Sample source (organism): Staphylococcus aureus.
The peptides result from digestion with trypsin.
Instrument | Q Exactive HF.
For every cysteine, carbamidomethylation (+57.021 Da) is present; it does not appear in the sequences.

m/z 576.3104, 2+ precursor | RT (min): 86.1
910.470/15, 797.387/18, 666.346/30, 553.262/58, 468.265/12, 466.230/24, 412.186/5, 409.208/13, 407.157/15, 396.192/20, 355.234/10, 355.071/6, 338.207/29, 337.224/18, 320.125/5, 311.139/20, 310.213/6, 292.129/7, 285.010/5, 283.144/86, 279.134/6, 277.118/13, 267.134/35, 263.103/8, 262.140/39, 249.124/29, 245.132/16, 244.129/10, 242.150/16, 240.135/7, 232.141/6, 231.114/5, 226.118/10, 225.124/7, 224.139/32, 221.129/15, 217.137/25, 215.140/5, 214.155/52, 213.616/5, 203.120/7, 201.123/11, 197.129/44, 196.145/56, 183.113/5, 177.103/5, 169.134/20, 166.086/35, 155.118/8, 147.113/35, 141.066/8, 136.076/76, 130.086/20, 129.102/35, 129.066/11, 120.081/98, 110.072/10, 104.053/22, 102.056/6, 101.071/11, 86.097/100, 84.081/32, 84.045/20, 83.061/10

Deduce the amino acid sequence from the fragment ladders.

The precursor at m/z 576.3104, charge 2+, has a neutral mass of 1150.606 Da.

The y ladder begins at 19.018 (water plus a proton) and is read from the C-terminus:
y1 147.113: +128.095 = K
y2 262.140: +115.027 = D
y3 409.208: +147.068 = F
y4 466.230: +57.022 = G
y5 553.262: +87.032 = S
y6 666.346: +113.084 = L/I
y7 797.387: +131.041 = M
y8 910.470: +113.083 = L/I
Interval from the last y ion to the full peptide (MH+): 241.14 = perhaps L/I + Q (order unknown)

b ladder, read from the N-terminal end, beginning with a proton (1.007):
b2 242.150: +241.143 = perhaps L/I + Q (order unknown)
b3 355.234: +113.084 = L/I

These singly charged ions give only part of the sequence: [241.143 Da]LMLSGFDK. L = Leu or Ile.

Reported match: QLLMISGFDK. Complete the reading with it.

Gap 241.143 -> QL (241.143)
The peptide's calculated mass is 1150.606 Da.

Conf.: secure, 99%
Annotation: 86.097 = immonium L/I, 120.081 = immonium F, 553.262 = y5, 214.155 = a2, 262.140 = y2, 147.113 = y1, 129.102 = y1-H2O, 84.081 = immonium K-NH3, 224.139 = b2-H2O, 666.346 = y6, 338.207 = b3-NH3, 217.137 = internal-LM-CO, 466.230 = y4, 104.053 = immonium M, 130.086 = y1-NH3, 84.045 = immonium Q-NH3, 337.224 = b3-H2O, 797.387 = y7, 245.132 = internal-LM, 242.150 = b2, 407.157 = internal-SGFD, 910.470 = y8, 409.208 = y3, 468.265 = b4-H2O, 101.071 = a1, 201.123 = internal-IS, 355.234 = b3, 244.129 = y2-H2O, 263.103 = internal-FD, 292.129 = internal-SGF, 225.124 = b2-NH3, 320.125 = internal-GFD, 183.113 = internal-IS-H2O